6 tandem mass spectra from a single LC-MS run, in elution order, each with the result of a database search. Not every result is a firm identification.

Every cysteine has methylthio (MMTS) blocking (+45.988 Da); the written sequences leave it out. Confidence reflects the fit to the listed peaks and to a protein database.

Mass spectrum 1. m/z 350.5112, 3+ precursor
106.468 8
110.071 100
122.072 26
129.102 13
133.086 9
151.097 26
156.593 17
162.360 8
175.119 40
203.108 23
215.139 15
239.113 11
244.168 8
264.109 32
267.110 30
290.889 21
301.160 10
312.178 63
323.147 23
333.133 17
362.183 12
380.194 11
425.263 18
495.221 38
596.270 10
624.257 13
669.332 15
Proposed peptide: HEIDELHR with an M+1 precursor (prob. 99%)
Cleavages seen: 6 of 7; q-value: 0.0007
Explained peaks:
H immonium	110.07
y2++	156.59
y1	175.12
a2	239.11
b2	267.11
y2	312.18
b3-H2O	362.18
b3	380.19
y3	425.26
b4	495.22
a5	596.27
b5	624.26
y5	669.33

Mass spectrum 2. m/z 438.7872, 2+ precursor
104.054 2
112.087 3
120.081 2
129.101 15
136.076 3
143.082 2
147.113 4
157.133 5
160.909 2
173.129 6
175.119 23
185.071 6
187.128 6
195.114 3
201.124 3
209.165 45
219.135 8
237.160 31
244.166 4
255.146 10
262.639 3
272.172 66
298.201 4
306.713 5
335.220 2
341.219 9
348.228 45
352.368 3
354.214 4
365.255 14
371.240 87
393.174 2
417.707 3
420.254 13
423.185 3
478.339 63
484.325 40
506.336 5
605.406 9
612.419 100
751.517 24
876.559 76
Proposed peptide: TLRLFVK (prob. 70%); anything else (prob. 30%)
Explained peaks:
R-NH3 immonium	112.09
F immonium	120.08
y1-H2O	129.10
y1	147.11
b3-NH3	354.21
b3	371.24
b4	484.33
y4	506.34

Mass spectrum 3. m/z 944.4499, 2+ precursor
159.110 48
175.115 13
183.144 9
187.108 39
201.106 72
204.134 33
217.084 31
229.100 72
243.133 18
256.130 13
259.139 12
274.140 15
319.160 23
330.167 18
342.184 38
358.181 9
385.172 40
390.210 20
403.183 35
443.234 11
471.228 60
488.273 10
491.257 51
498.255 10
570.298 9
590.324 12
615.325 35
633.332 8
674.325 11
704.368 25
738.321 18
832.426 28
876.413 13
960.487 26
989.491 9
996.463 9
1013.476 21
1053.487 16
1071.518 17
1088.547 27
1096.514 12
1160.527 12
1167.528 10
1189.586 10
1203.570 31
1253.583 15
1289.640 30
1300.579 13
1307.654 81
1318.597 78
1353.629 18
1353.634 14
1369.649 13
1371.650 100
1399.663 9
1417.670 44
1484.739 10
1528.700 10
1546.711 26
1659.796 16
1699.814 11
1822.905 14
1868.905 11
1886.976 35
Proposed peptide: [Delta:H(2)C(2)]-AMLEVDDQQQNVTSQR (prob. 85%); anything else (prob. 15%)
Cleavages seen: 12 of 15; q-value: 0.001
Explained peaks:
a2	201.11
b2	229.10
int. LE	243.13
b3	342.18
y3	390.21
a4	443.23
b4	471.23
y4	491.26
b5	570.30
y5	590.32
y6	704.37
y7	832.43
y8	960.49
y9-NH3	1071.52
y9	1088.55
y10	1203.57
y11-H2O	1300.58
y11	1318.60
y12-H2O	1399.66
y12	1417.67
y13-H2O	1528.70
y13	1546.71
y14	1659.80

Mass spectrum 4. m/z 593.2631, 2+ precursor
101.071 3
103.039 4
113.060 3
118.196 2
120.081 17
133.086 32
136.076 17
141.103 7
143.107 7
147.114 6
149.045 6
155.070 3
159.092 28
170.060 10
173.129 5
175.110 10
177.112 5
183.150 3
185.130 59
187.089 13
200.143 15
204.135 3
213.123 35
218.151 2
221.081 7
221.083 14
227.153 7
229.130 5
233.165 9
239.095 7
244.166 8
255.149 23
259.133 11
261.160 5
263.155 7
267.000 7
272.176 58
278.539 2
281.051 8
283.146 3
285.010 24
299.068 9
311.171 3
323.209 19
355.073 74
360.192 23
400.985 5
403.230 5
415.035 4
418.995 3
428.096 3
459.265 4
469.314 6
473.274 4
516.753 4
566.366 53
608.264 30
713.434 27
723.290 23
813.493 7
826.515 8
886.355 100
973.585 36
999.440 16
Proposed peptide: WIYDCVNAR (prob. 99%)
Cleavages seen: 5 of 8; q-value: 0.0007
Explained peaks:
Y immonium	136.08
W immonium	159.09
y2-NH3	229.13
a2	272.18
int. YDC	428.10
y4	459.27
y5	608.26
y6	723.29
y7	886.36
y8	999.44

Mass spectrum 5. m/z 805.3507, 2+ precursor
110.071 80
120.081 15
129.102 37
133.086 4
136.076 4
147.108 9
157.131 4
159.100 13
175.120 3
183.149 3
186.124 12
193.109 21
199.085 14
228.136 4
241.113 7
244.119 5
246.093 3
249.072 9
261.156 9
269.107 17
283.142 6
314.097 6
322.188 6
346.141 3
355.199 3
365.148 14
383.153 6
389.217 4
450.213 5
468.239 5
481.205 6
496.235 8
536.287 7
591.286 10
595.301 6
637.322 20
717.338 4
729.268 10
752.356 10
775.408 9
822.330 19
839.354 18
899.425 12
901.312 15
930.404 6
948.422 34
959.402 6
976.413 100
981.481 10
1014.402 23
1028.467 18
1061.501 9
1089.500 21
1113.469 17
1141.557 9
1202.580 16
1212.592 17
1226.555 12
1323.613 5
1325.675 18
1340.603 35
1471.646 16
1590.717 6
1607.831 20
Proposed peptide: HMNLVLGDCEEFR with an M+1 precursor (prob. 99%)
Cleavages seen: 9 of 12; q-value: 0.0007
Explained peaks:
H immonium	110.07
F immonium	120.08
y1	175.12
a2	241.11
b2	269.11
y2	322.19
b3	383.15
a4	468.24
b4	496.24
b5	595.30
y5	729.27
y7	901.31
y8	1014.40
y9	1113.47
y10	1226.56
y11	1340.60
y12	1471.65

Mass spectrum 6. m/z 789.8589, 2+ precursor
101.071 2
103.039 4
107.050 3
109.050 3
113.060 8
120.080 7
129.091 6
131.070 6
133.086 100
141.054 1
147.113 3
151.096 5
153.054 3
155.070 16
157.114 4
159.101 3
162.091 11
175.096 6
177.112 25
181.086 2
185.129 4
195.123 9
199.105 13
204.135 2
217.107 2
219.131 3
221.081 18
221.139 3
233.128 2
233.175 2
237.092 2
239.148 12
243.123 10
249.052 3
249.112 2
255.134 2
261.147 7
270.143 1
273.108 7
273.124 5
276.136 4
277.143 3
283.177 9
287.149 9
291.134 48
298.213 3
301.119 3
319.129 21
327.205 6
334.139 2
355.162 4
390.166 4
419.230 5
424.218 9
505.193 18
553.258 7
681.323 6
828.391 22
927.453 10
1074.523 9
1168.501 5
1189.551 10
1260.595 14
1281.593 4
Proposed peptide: [Delta:H(2)C(2)]-EYADFVFQEYGGK (prob. 90%)
Cleavages seen: 10 of 12; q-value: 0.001
Explained peaks:
Q immonium	101.07
F immonium	120.08
y1	147.11
y2	204.14
a2	291.13
b2-H2O	301.12
b2	319.13
int. ADF	334.14
b3	390.17
y4	424.22
b4	505.19
y5	553.26
y6	681.32
y7	828.39
y8	927.45
y9	1074.52
y10	1189.55
y11	1260.60

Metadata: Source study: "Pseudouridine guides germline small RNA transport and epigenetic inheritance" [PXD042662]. The sample material stems from Arabidopsis thaliana. Anti-GFP magnetic bead co-IP from GFP-NHP2 or Col-0 tissue; in-solution trypsin digestion (TCEP, MMTS); Evosep One 88 min gradient on C18 column; Orbitrap Exploris 480, positive mode DDA, HCD. The sample: extract: anti-GFP immunoprecipitation. The protease here was trypsin. The mass spectrometer was Orbitrap Exploris 480.